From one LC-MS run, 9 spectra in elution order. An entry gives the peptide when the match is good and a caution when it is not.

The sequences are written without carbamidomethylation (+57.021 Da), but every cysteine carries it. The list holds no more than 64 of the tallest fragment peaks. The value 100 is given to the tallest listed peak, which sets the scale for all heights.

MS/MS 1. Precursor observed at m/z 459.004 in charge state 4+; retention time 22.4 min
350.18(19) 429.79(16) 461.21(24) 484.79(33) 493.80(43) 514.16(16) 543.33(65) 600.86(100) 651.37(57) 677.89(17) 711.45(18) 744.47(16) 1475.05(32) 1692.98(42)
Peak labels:
461.21	b_4
484.79	y_8-H2O++
493.80	y_8++
543.33	y_9++
600.86	y_10++
651.37	y_11++
677.89	y_12-H2O++
744.47	y_6
Proposed sequence: FQGQATDVEIARKEIK
ID confidence: 0.90
Chemical formula: C80H133N23O26; Intensity explained: 71%; Observed mass: 1831.987 Da; Residues whose order the peaks leave open: F1-Q4, E9-I10, A11-K16

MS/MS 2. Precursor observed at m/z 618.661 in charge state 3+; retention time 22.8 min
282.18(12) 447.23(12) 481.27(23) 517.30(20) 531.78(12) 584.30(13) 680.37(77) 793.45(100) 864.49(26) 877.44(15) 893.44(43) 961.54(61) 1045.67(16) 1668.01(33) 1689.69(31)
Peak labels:
282.18	int(PAL)
447.23	b_7++
481.27	y_9++
517.30	y_5
680.37	y_6
793.45	y_7
864.49	y_8
893.44	b_7
961.54	y_9
Proposed sequence: KEKYETNPALYGELAK
ID confidence: 0.90
Chemical formula: C84H132N20O27; Intensity explained: 76%; Observed mass: 1852.961 Da; Residues whose order the peaks leave open: K1-N7, G12-K16

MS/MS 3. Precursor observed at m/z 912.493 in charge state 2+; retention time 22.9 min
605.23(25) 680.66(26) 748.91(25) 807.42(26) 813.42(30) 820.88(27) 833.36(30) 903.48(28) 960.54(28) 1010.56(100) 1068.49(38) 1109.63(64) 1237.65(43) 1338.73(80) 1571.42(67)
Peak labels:
748.91	y_14++
807.42	y_7-NH3
813.42	y_15++
903.48	prec-H2O++
1010.56	y_9
1109.63	y_10
1338.73	y_12
Proposed sequence: VVEGTTQVVSGTKYDLK
ID confidence: 0.90
Chemical formula: C80H134N20O28; Intensity explained: 55%; Observed mass: 1822.971 Da; Residues whose order the peaks leave open: G4-T5, T6-Q7, V9-K17

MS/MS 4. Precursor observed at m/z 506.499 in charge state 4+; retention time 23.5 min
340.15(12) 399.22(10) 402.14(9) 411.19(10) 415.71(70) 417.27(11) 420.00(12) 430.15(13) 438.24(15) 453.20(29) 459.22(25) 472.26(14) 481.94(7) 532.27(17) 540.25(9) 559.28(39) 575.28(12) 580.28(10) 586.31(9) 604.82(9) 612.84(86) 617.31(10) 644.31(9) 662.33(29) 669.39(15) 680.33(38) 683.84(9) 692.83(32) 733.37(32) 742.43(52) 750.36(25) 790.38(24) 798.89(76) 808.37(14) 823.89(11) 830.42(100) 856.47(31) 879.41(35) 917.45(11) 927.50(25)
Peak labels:
415.71	y_8++
438.24	y_4
453.20	int(PPEE)
459.22	y_9++
644.31	y_6-H2O
662.33	y_6
680.33	int(PPEELN)
692.83	y_13-H2O++
733.37	y_7
750.36	b_7
790.38	y_15-NH3++
798.89	y_15++
830.42	y_8
879.41	b_8
917.45	y_9
Proposed sequence: AFAHPPEELNSPASHFSGK
ID confidence: 0.90
Chemical formula: C91H131N25O28; Intensity explained: 55%; Observed mass: 2021.967 Da; Residues whose order the peaks leave open: A1-H4, P5-E7, L9-N10, S14-H15, F16-K19

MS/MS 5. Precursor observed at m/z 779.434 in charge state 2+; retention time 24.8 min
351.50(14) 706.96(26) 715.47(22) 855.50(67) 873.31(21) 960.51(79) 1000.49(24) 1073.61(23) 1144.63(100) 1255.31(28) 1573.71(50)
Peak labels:
960.51	y_8
1073.61	y_9
1144.63	y_10
Proposed sequence: AGVSVAITDNKDVLR
ID confidence: 0.60
Observed mass: 1556.853 Da

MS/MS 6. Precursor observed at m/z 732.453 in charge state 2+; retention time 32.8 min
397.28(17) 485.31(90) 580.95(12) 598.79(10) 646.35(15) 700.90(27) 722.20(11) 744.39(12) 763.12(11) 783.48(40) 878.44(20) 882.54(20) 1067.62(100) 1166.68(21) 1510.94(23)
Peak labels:
397.28	b_4
485.31	y_4
783.48	y_7
882.54	y_8
1067.62	y_10
1166.68	y_11
Proposed sequence: AILVGQVGQLPLQK
ID confidence: 0.90
Chemical formula: C67H118N18O18; Intensity explained: 67%; Observed mass: 1462.891 Da; Residues whose order the peaks leave open: A1-L3, G5-Q6, G8-L10, P11-K14

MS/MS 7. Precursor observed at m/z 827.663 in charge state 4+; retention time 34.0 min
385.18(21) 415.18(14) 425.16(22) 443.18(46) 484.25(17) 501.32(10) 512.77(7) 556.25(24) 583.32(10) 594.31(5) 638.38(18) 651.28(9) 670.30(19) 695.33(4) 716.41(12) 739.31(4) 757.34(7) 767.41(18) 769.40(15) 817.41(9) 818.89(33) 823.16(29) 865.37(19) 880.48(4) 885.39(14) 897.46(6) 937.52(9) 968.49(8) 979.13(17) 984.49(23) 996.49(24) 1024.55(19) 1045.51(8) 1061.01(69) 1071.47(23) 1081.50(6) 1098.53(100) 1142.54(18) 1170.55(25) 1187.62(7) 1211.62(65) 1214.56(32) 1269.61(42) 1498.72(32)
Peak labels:
501.32	y_4
512.77	y_9++
594.31	y_10++
638.38	y_5
651.28	b_5
767.41	y_6
823.16	prec-H2O++++
865.37	b_7
937.52	y_8
979.13	b_25+++
996.49	b_17++
1024.55	y_9
1061.01	b_18++
1142.54	b_19++
1187.62	y_10
1214.56	b_21++
Proposed sequence: TRYDDVDLITIRENTEGEYSGLEHQVVR
ID confidence: 0.90
Chemical formula: C141H223N41O51; Intensity explained: 34%; Observed mass: 3306.623 Da; Residues whose order the peaks leave open: T1-D5, V6-D7, L8-G17, V26-R28

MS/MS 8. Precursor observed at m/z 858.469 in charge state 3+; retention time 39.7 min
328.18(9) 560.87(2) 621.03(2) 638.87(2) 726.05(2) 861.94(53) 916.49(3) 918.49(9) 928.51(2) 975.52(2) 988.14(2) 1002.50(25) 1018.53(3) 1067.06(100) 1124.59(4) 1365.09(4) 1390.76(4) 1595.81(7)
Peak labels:
861.94	y_15++
918.49	y_16++
1018.53	y_18++
1067.06	y_19++
Proposed sequence: EVVLPSLIPVVPEPELERESGER
ID confidence: 0.60
Observed mass: 2572.385 Da

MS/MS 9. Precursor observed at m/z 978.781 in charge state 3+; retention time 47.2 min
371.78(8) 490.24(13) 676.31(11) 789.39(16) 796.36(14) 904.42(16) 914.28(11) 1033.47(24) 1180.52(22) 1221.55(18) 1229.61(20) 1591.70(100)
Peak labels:
490.24	y_3
676.31	y_5
789.39	y_6
796.36	y_13++
904.42	y_7
1033.47	y_8
1180.52	y_9
1591.70	y_13
Proposed sequence: NDPWKEPFESLPENAFEDIADWER
ID confidence: 0.90
Chemical formula: C133H184N32O44; Intensity explained: 79%; Observed mass: 2933.321 Da; Residues whose order the peaks leave open: N1-L11, P12-A15, A20-D21, W22-R24

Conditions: Derived from Arabidopsis thaliana. Sample conditions: material: rosette leaf, StrepTactin affinity eluate. enzyme=trypsin. The instrument used was Q Exactive.